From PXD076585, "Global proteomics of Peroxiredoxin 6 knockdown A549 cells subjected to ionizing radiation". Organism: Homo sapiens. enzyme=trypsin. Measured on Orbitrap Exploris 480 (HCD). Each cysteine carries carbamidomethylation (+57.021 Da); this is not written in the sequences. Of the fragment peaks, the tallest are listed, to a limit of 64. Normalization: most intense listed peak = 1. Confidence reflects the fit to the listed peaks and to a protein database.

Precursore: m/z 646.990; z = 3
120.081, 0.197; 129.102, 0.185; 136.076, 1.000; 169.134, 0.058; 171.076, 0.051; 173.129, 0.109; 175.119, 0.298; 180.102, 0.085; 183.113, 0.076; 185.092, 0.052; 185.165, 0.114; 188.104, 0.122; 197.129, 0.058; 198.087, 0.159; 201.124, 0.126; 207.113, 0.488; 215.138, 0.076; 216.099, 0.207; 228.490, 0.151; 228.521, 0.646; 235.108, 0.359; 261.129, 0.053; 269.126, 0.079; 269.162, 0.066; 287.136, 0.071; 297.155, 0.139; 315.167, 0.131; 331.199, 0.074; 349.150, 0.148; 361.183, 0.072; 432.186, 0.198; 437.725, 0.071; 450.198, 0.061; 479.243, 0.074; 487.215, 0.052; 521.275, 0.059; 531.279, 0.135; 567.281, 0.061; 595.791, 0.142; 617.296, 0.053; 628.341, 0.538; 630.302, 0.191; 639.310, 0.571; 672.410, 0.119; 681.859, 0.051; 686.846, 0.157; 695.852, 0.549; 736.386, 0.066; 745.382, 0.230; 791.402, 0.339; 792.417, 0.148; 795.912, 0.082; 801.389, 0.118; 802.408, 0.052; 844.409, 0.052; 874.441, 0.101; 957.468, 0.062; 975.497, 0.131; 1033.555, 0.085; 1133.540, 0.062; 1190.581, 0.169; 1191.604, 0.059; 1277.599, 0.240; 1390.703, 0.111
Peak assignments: -
Match: no peptide assigned
Measured neutral mass: 1937.948 Da